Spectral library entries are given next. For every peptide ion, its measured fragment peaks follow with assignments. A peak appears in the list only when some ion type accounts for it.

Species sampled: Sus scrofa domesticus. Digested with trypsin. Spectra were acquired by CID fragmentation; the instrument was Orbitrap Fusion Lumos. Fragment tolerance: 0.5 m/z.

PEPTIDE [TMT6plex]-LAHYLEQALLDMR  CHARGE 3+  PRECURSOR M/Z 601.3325
(306.17,43%) (y2)
(357.79,23%) (b4^2)
(414.40,20%) (b5^2 or b2)
(478.88,28%) (b6^2)
(488.21,41%) (y8^2)
(542.91,48%) (b7^2)
(544.69,100%) (y9^2)
(551.23,39%) (b3)
(578.41,82%) (b8^2)
(634.87,38%) (b9^2)
(647.15,24%) (y5)
(691.51,17%) (b10^2)
(718.39,17%) (y6)
(748.98,73%) (b11^2)
Estimated confidence: 99%